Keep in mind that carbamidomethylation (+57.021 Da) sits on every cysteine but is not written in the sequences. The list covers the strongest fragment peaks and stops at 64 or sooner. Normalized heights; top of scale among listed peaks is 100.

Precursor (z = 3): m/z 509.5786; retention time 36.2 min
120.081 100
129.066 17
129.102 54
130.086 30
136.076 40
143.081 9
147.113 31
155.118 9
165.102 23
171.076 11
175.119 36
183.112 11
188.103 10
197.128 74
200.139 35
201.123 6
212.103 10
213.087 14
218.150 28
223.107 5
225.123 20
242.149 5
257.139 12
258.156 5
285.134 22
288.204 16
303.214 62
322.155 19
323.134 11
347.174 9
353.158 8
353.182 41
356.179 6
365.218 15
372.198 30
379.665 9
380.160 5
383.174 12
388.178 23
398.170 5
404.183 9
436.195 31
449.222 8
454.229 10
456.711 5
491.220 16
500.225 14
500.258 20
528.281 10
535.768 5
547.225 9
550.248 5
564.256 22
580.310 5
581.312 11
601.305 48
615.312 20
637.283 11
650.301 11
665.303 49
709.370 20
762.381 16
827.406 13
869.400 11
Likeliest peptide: NTHFHQFSYFAK
P(correct): 0.99
Modifications: none
Calculated monoisotopic mass: 1525.7102 Da
Backbone bonds with an ion: 9 of 11
Neutral mass: 1525.714 Da
Ions assigned:
120.081 100 immonium F
129.066 17 none
129.102 54 y1-H2O+
130.086 30 y1-NH3+
136.076 40 immonium Y
143.081 9 none
147.113 31 y1+
155.118 9 none
165.102 23 none
171.076 11 none
175.119 36 none
183.112 11 y3++
188.103 10 a2+
197.128 74 none
200.139 35 y2-H2O+
201.123 6 y2-NH3+
212.103 10 none
213.087 14 none
218.150 28 y2+
223.107 5 none
225.123 20 none
242.149 5 none
257.139 12 none
258.156 5 none
285.134 22 none
288.204 16 none
303.214 62 none
322.155 19 none
323.134 11 none
347.174 9 none
353.158 8 b3+
353.182 41 none
356.179 6 none
365.218 15 y3+
372.198 30 none
379.665 9 none
380.160 5 internal-FSY-H2O
383.174 12 b6++
388.178 23 none
398.170 5 internal-FSY
404.183 9 none
436.195 31 none
449.222 8 none
454.229 10 none
456.711 5 b7++
491.220 16 b8-H2O++
500.225 14 b4+
500.258 20 none
528.281 10 y4+
535.768 5 none
547.225 9 none
550.248 5 internal-HFHQ
564.256 22 none
580.310 5 none
581.312 11 none
601.305 48 none
615.312 20 y5+
637.283 11 b5+
650.301 11 none
665.303 49 none
709.370 20 none
762.381 16 y6+
827.406 13 none
869.400 11 none

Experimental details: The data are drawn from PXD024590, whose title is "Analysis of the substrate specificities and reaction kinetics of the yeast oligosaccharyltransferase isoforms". Organism(s): Saccharomyces cerevisiae. The sample: strain: BY4742 derivative; material: purified oligosaccharyltransferase complex; genotype: OST3 complex only (ost6 deletion, OST3 overexpression, OST4-1D4 tag); extract: tryptic peptides, EndoH deglycosylated. The proteins had been digested by trypsin. Instrument = Q Exactive; fragmentation = HCD.